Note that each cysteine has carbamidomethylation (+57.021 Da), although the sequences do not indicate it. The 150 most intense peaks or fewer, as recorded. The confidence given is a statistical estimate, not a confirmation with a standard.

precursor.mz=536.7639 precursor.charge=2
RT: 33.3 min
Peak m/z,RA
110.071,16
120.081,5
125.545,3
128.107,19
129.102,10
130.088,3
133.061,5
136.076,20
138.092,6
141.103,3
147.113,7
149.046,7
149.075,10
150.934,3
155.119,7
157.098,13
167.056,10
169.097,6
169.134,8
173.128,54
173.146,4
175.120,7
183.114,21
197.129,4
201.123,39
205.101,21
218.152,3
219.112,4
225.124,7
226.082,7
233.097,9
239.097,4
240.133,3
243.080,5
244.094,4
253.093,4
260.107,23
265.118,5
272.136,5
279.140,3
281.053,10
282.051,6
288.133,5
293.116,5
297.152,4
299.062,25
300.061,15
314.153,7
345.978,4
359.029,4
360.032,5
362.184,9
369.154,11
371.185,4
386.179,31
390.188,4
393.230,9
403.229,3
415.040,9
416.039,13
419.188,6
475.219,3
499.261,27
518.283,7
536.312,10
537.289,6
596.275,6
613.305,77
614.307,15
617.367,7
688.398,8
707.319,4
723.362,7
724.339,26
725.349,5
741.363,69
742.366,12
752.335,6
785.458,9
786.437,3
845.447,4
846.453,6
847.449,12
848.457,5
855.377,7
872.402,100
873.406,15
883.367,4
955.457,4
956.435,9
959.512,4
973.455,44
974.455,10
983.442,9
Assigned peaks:
- a2, 173.128
- y1, 175.120
- b2-H2O, 183.114
- b2, 201.123
- internal TM-CO, 205.101
- internal TM, 233.097
- internal MQ, 260.107
- y2, 272.136
- b3-H2O, 314.153
- y6-H2O++, 362.184
- y3-NH3, 369.154
- y6++, 371.185
- y3, 386.179
- y4, 499.261
- y5-NH3, 596.275
- y5, 613.305
- y5 isotope, 614.307
- y6-H2O, 723.362
- y6-NH3, 724.339
- y6, 741.363
- y6 isotope, 742.366
- y7-NH3, 855.377
- y7, 872.402
- y7 isotope, 873.406
- y8-NH3, 956.435
- y8, 973.455
- y8 isotope, 974.455
Rank 1: VTMQNLND[-18.0106]R (0.90)
PTMs: dehydration on D8
Theoretical neutral mass: 1071.5131 Da
Error: +0.1 ppm
Backbone bonds with an ion: 8 of 8
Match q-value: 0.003
Measured neutral mass: 1071.513 Da
Stretches of unproven order: none

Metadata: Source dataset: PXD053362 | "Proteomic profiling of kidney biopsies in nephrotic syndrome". This sample is of Homo sapiens origin. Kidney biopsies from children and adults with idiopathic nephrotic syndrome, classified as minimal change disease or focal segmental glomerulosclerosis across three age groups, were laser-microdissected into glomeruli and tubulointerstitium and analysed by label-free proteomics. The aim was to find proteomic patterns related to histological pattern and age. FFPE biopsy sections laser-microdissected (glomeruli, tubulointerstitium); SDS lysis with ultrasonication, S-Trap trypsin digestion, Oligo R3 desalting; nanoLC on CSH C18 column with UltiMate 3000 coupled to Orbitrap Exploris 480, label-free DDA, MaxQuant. Conditions of this sample: material: laser-microdissected kidney biopsy tissue (FFPE); clinical group: idiopathic nephrotic syndrome. Peptides were generated by digestion with trypsin. Acquisition details: instrument Orbitrap Exploris 480, fragmentation HCD.